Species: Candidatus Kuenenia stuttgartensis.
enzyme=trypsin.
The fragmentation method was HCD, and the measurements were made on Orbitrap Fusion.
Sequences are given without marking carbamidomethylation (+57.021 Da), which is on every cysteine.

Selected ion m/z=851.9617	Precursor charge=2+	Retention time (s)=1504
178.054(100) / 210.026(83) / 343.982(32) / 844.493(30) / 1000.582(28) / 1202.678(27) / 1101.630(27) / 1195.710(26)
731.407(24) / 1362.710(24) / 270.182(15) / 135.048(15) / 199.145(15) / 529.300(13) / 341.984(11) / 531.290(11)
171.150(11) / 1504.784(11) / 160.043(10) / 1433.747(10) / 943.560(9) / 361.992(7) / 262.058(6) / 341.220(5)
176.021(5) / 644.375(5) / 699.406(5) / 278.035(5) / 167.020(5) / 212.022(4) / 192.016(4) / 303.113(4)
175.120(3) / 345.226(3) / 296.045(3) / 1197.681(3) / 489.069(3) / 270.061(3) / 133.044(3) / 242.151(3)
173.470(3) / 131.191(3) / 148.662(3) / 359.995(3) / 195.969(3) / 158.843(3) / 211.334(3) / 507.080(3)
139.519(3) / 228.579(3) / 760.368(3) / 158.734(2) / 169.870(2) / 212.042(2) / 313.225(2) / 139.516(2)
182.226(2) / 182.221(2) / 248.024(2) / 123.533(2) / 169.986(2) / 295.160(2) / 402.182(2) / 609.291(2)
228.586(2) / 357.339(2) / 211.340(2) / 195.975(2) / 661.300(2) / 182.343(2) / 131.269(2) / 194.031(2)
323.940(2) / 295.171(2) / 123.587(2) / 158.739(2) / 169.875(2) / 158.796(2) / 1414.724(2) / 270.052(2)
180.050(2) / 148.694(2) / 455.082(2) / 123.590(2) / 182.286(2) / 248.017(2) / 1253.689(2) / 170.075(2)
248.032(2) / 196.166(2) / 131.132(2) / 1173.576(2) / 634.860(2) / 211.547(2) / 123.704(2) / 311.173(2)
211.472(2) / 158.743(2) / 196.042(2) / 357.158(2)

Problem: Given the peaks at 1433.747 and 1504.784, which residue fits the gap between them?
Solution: The separation is 71.037, consistent with alanine (A) at residue mass 71.037.

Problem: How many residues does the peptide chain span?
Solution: A total of 17 residues.

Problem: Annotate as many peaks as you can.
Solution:
  175.120 y1 +R
  345.226 y3 +AV
  531.290 y5 +GE
  644.375 y6 +I
  731.407 y7 +S
  844.493 y8 +I
  943.560 y9 +V
  1000.582 y10 +G
  1101.630 y11 +T
  1202.678 y12 +T
  1362.710 y13 +C
  1433.747 y14 +A
  1504.784 y15 +A
  199.145 b2 +VV
  270.182 b3 +A
  341.220 b4 +A
  760.368 b8
  171.150 a2
  313.225 a4
  242.151 VAA internal
  303.113 AAC internal
  402.182 VAAC internal
  133.044 immonium C(cam)

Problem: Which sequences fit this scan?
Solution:
1. VVAACTTGVISIGEAVR, almost certain, 99%